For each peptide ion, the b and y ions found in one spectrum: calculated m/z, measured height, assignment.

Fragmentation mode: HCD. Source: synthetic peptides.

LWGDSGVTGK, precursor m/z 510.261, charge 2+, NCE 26
147.11 <54>[y(1)] 204.13 <28>[y(2)] 300.17 <385>[b(2)] 305.18 <53>[y(3)] 357.19 <16>[b(3)] 453.72 <149>[y(9)++] 461.27 <17>[y(5)] 472.22 <14>[b(4)] 548.30 <79>[y(6)] 663.33 <55>[y(7)]
720.35 <999>[y(8)] 906.43 <175>[y(9)]

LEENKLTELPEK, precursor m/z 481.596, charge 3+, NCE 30
147.11 <654>[y(1)] 187.11 <72>[y(3)++] 243.13 <477>[b(2)] 276.16 <100>[y(2)] 373.21 <985>[y(3)] 479.28 <106>[y(8)++] 486.29 <395>[y(4)] 536.31 <332>[y(9)++] 600.83 <523>[y(10)++] 614.31 <216>[b(5)]
615.33 <326>[y(5)] 665.35 <999>[y(11)++] 716.38 <727>[y(6)] 829.47 <364>[y(7)]

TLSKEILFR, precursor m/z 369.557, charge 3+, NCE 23
161.60 <4>[y(2)++] 175.12 <47>[y(1)] 215.14 <141>[b(2)] 218.14 <34>[y(3)++] 274.68 <6>[y(4)++] 322.19 <290>[y(2)] 336.70 <6>[b(6)++] 403.25 <95>[y(6)++] 430.27 <81>[b(4)] 435.27 <319>[y(3)]
446.77 <999>[y(7)++] 503.31 <300>[y(8)++] 548.36 <169>[y(4)] 559.31 <58>[b(5)] 672.39 <78>[b(6)] 677.40 <403>[y(5)] 805.49 <15>[y(6)] 892.53 <10>[y(7)]

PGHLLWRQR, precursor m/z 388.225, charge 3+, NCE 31
155.08 <81>[b(2)] 175.12 <316>[y(1)] 292.14 <63>[b(3)] 303.18 <68>[y(2)] 379.72 <138>[y(5)++] 436.27 <355>[y(6)++] 459.28 <22>[y(3)] 504.80 <255>[y(7)++] 533.31 <999>[y(8)++] 645.36 <24>[y(4)]
758.44 <64>[y(5)] 871.53 <27>[y(6)]

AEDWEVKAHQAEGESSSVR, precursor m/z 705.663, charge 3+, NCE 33
175.12 <204>[y(1)] 201.09 <658>[b(2)] 274.19 <17>[y(2)] 316.11 <591>[b(3)] 361.22 <54>[y(3)] 448.25 <131>[y(4)] 502.19 <87>[b(4)] 525.25 <55>[y(10)++] 533.75 <84>[b(9)++] 535.28 <460>[y(5)]
593.78 <299>[y(11)++] 597.78 <211>[b(10)++] 629.29 <263>[y(12)++] 631.24 <156>[b(5)] 633.30 <125>[b(11)++] 664.33 <155>[y(6)] 693.34 <684>[y(13)++] 697.82 <57>[b(12)++] 721.35 <873>[y(7)] 726.33 <14>[b(13)++]
730.30 <58>[b(6)] 742.88 <688>[y(14)++] 807.40 <653>[y(15)++] 850.39 <699>[y(8)] 900.44 <458>[y(16)++] 921.43 <999>[y(9)] 929.44 <97>[b(8)] 957.95 <620>[y(17)++] 1022.47 <68>[y(18)++] 1049.49 <445>[y(10)]
1066.50 <122>[b(9)] 1186.54 <279>[y(11)] 1194.55 <20>[b(10)] 1257.58 <246>[y(12)] 1385.68 <51>[y(13)]

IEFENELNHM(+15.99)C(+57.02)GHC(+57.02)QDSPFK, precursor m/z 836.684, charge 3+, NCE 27
147.11 <56>[y(1)] 243.13 <709>[b(2)] 294.18 <29>[y(2)] 390.20 <94>[b(3)] 391.23 <134>[y(3)] 478.27 <304>[y(4)] 633.29 <32>[b(5)] 691.77 <54>[y(11)++] 760.30 <143>[y(12)++] 762.33 <111>[b(6)]
814.34 <48>[b(13)++] 817.32 <242>[y(13)++] 873.86 <232>[y(14)++] 881.38 <57>[y(7)] 938.38 <235>[y(15)++] 995.40 <392>[y(16)++] 1015.89 <173>[b(16)++] 1018.44 <36>[y(8)] 1059.41 <112>[b(17)++] 1059.92 <476>[y(17)++]
1133.46 <999>[y(18)++] 1181.47 <57>[b(19)++] 1197.98 <280>[y(19)++] 1235.49 <40>[y(10)]

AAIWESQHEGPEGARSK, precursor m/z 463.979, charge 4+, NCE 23
143.08 <128>[b(2)] 147.11 <2>[y(1)] 256.17 <60>[b(3)] 259.66 <16>[y(5)++] 356.51 <9>[y(10)+++] 372.70 <19>[y(7)++] 401.21 <32>[y(8)++] 428.21 <59>[y(12)+++] 442.24 <14>[b(4)] 461.28 <4>[y(4)]
465.74 <23>[y(9)++] 471.22 <182>[y(13)+++] 518.30 <34>[y(5)] 533.25 <999>[y(14)+++] 534.27 <56>[y(10)++] 570.94 <552>[y(15)+++] 571.29 <494>[b(5)] 594.62 <77>[y(16)+++] 598.29 <18>[y(11)++] 641.81 <255>[y(12)++]
647.35 <8>[y(6)] 706.33 <353>[y(13)++] 744.40 <8>[y(7)] 799.37 <169>[y(14)++] 801.42 <21>[y(8)] 930.46 <4>[y(9)]

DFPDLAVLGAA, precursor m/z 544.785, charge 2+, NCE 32
161.09 <999>[y(2)] 218.11 <419>[y(3)] 263.10 <395>[b(2)] 331.20 <449>[y(4)] 588.27 <440>[b(5)] 659.30 <808>[b(6)] 758.37 <731>[b(7)]

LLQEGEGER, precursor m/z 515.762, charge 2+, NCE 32
175.12 <96>[y(1)] 227.18 <221>[b(2)] 274.13 <18>[y(5)++] 304.16 <21>[y(2)] 355.23 <64>[b(3)] 361.18 <255>[y(3)] 402.68 <62>[y(7)++] 459.22 <46>[y(8)++] 484.28 <11>[b(4)] 490.23 <50>[y(4)]
547.25 <518>[y(5)] 676.29 <613>[y(6)] 804.35 <999>[y(7)] 917.43 <179>[y(8)]

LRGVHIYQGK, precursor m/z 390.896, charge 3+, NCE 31
147.11 <214>[y(1)] 204.13 <276>[y(2)] 270.19 <25>[b(2)] 282.17 <671>[b(5)++] 304.67 <40>[y(5)++] 327.21 <40>[b(3)] 332.19 <145>[y(3)] 338.72 <306>[b(6)++] 373.20 <86>[y(6)++] 420.25 <131>[b(7)++]
426.28 <371>[b(4)] 451.25 <19>[y(8)++] 484.28 <95>[b(8)++] 495.26 <523>[y(4)] 512.79 <68>[b(9)++] 529.30 <22>[y(9)++] 563.34 <999>[b(5)] 608.34 <279>[y(5)] 676.43 <157>[b(6)] 839.49 <61>[b(7)]

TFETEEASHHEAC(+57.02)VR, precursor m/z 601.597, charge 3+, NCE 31
175.12 <83>[y(1)] 249.12 <316>[b(2)] 378.17 <72>[b(3)] 386.18 <37>[y(6)++] 434.22 <42>[y(3)] 454.71 <61>[y(7)++] 498.23 <60>[y(8)++] 505.26 <64>[y(4)] 533.75 <104>[y(9)++] 598.27 <156>[y(10)++]
634.30 <103>[y(5)] 662.79 <205>[y(11)++] 713.31 <605>[y(12)++] 771.36 <143>[y(6)] 777.83 <999>[y(13)++] 851.37 <108>[y(14)++] 908.42 <61>[y(7)] 995.45 <53>[y(8)] 1066.48 <25>[y(9)]

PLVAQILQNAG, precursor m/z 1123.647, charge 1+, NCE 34
147.08 <12>[y(2)] 211.14 <686>[b(2)] 261.12 <23>[y(3)] 310.21 <744>[b(3)] 381.25 <551>[b(4)] 389.18 <17>[y(4)] 502.26 <14>[y(5)] 509.31 <999>[b(5)] 622.39 <527>[b(6)] 735.48 <107>[b(7)]
863.53 <49>[b(8)] 977.58 <25>[b(9)] 1048.61 <21>[b(10)]

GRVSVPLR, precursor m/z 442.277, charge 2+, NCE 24
175.12 <999>[y(1)] 214.13 <254>[b(2)] 298.68 <214>[b(6)++] 313.20 <44>[b(3)] 335.72 <26>[y(6)++] 355.22 <16>[b(7)++] 385.26 <341>[y(3)] 400.23 <39>[b(4)] 413.77 <46>[y(7)++] 484.32 <104>[y(4)]
499.30 <487>[b(5)] 571.36 <421>[y(5)] 596.35 <18>[b(6)] 670.42 <551>[y(6)] 709.44 <824>[b(7)]